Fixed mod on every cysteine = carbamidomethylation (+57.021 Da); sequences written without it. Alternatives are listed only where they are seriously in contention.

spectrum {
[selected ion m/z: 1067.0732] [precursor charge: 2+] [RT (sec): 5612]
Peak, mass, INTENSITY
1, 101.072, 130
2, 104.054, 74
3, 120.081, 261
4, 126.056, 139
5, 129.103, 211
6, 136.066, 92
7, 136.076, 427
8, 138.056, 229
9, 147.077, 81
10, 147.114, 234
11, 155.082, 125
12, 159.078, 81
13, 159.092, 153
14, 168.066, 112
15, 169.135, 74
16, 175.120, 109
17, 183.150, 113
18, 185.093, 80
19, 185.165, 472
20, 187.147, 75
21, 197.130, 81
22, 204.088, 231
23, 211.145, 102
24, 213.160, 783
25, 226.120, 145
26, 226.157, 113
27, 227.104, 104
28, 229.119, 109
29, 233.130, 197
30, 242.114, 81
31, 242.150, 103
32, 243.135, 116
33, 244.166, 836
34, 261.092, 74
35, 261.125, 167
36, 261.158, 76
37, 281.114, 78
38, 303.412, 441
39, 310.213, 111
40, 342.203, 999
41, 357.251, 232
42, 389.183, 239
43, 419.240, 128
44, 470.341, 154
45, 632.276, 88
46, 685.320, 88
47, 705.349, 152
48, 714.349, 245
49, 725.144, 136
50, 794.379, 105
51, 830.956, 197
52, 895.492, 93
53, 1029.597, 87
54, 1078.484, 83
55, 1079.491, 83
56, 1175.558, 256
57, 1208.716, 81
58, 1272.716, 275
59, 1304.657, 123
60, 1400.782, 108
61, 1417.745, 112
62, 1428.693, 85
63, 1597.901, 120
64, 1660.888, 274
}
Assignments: {"147.11": "y1", "244.17": "y2", "357.25": "y3", "470.34": "y4", "1272.72": "y12", "1400.78": "y13", "1660.89": "y15", "830.96": "y15++", "213.16": "b2", "342.20": "b3", "129.10": "y1-H2O", "226.16": "y2-H2O", "185.17": "a2", "183.15": "internal LP-CO", "211.15": "internal LP", "233.13": "internal PY-CO", "243.14": "internal LE", "261.09": "internal EM", "261.13": "internal PY", "389.18": "internal PYQ", "101.07": "immonium Q", "104.05": "immonium M", "136.08": "immonium Y"}
Rank 1: VLEMPYQGGELSM(+15.99)VILLPK
Confidence: secure, 99%
Also possible: none found
Mods: oxidation on M13; Explained intensity: 55%; Cleavages seen: 9 of 18; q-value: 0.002; Stretches of unproven order: V1-L2, P5-Y6, G8-I15

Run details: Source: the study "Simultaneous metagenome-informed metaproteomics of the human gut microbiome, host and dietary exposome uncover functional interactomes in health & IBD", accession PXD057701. The study covers Homo sapiens and Mus musculus. The protein sample was treated with trypsin for digestion. These are HCD spectra.